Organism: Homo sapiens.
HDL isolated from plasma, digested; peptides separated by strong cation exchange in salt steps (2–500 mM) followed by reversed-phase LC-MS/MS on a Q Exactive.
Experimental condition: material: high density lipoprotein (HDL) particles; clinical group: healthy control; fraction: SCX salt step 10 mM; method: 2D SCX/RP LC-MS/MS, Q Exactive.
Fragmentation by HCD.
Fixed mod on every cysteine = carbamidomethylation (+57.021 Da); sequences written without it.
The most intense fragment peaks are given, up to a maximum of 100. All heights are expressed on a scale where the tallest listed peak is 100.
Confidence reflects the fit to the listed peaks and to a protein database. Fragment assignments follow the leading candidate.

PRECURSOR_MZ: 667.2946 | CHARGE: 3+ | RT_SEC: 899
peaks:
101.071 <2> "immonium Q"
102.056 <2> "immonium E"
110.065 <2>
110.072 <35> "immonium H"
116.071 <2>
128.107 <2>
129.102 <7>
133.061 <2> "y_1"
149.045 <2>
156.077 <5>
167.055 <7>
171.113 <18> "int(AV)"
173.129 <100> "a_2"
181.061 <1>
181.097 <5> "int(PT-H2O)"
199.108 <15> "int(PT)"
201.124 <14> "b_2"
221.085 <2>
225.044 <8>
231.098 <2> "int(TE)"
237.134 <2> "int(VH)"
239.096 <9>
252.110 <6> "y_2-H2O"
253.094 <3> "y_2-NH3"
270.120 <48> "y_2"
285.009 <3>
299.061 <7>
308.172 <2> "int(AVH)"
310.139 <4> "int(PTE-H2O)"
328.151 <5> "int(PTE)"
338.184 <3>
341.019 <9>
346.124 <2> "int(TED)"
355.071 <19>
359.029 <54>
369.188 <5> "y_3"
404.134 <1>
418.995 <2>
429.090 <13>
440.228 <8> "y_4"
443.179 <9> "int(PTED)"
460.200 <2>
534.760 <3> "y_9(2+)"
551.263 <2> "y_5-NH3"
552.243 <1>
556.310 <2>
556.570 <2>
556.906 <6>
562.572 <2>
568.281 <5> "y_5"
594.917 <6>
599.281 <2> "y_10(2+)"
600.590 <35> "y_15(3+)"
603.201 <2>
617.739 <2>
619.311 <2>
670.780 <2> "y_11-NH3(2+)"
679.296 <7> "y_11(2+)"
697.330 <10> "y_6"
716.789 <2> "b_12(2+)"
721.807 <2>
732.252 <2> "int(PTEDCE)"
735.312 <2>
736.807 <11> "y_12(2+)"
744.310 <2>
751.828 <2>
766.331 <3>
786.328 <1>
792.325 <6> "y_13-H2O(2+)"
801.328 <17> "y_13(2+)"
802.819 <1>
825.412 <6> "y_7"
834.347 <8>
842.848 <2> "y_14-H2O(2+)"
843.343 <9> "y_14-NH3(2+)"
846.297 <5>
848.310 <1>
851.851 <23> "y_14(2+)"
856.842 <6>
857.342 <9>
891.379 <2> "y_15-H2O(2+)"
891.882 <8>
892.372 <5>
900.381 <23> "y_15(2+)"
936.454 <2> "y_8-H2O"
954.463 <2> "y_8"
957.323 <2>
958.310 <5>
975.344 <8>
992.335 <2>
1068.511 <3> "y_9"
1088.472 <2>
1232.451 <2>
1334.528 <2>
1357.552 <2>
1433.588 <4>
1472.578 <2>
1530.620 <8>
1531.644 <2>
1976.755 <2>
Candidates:
1. SLPTEDCENEKEQAVHN: 99%
Theoretical neutral mass: 1998.8589 Da
Precursor error: +1.5 ppm
Share of listed intensity explained: 63%
Organism: Homo sapiens
Neutral mass: 1998.862 Da
Order taken from the database: S1-L2